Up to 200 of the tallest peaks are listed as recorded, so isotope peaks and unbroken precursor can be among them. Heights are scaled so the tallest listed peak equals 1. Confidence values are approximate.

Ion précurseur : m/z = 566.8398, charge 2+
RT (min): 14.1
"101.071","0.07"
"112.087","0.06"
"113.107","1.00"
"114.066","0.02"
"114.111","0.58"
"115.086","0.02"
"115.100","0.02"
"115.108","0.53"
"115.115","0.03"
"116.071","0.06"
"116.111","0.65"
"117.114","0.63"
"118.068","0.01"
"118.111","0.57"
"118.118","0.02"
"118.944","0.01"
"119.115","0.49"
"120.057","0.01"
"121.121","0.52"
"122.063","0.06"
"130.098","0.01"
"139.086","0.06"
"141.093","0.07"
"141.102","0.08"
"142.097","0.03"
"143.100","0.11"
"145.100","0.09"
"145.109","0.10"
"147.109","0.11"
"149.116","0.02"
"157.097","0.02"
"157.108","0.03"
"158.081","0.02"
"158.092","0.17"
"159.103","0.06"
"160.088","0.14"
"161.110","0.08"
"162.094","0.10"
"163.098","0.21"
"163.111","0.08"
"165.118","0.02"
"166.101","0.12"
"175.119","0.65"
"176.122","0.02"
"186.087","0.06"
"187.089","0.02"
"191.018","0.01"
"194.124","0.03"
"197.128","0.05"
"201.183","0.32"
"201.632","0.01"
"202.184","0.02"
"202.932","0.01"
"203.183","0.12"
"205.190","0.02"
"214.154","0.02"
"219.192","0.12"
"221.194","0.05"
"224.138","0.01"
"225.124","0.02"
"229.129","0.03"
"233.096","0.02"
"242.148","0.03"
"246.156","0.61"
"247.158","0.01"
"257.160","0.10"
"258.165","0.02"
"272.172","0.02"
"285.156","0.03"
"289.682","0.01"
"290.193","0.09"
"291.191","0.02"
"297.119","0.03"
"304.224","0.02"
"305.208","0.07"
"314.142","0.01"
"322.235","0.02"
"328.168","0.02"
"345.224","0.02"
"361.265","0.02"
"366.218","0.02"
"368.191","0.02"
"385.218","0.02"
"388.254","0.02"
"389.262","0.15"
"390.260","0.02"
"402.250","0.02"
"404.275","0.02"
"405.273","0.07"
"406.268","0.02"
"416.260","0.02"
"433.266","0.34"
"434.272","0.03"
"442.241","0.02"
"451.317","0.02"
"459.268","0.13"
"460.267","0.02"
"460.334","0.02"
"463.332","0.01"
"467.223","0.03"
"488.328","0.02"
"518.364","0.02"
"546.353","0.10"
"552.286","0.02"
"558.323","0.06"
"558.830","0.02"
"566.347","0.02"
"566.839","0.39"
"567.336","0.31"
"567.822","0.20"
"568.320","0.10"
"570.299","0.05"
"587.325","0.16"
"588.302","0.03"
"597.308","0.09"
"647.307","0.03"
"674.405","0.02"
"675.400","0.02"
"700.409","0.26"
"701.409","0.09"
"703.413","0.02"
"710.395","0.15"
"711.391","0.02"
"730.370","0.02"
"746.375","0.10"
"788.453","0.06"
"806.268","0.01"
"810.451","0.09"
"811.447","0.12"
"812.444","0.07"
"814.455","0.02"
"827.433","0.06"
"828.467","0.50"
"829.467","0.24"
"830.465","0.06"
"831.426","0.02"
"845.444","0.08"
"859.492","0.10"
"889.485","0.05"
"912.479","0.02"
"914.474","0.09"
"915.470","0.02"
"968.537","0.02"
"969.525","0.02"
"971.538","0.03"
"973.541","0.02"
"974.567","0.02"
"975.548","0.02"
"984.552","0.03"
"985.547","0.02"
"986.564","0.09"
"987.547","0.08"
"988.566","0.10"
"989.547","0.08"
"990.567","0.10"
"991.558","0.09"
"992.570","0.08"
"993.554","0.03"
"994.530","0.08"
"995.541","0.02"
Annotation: y1 +R (175.119) | y3 +AV (345.224) | y4 +G (402.250) | y5 +G (459.268) | y6 +Q (587.325) | y7 +I (700.409) | b1 +[iTRAQ8plex]-Q (433.266) | b2 +I (546.353) | b3 +Q (674.405) | b5 +GG (788.453) | b6 +A (859.492) | y1-H2O (157.108) | y1-NH3 (158.092) | y2-NH3 (257.160) | y4-NH3 (385.218) | y5-NH3 (442.241) | y6-NH3 (570.299) | a1 (405.273) | a2 (518.364) | parent-NH3(2+) (558.323) | parent(2+) (566.839) | GGA internal (186.087) | GGAV internal (285.156) | Imm-Q (101.071) | Imm-R-NH3 (112.087) | reporter ion (113.107) | reporter ion (114.111) | reporter ion (115.108) | reporter ion (115.115) | reporter ion (116.111) | reporter ion (117.114) | reporter ion (118.111) | reporter ion (118.118) | reporter ion (119.115) | reporter ion (121.121) | y1+i (176.122) | y2-NH3+i (258.165) | b1+i (434.272) | y5+i (460.267) | parent-NH3(2+)+i (558.830) | parent(2+)+i (567.336) | y7+i (701.409)
Candidate: [iTRAQ8plex]-QIQGGAVR
Assignment confidence: high, 99%
Modified residues: an iTRAQ 8-plex tag on the N-terminus | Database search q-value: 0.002 | Protein: Tyrosine--tRNA ligase (tyrS, B0JFI3) | Location: 362-369 | Measured neutral mass: 1131.665 Da | Residues whose order the peaks leave open: none

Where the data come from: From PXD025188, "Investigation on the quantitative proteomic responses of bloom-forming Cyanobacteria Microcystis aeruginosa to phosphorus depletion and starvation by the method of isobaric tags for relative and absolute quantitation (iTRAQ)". The sample comes from Microcystis aeruginosa. Sample details: strain: FACHB-905; material: cells; medium: BG-11 with varied phosphorus; time: 7 days; mixed conditions: phosphorus 5.4 mg/L (2 replicates), 0.054 mg/L (3 replicates), 0 mg/L (3 replicates); fraction: SCX fraction 6. The protease here was trypsin. Recorded with HCD fragmentation (instrument: Q Exactive HF).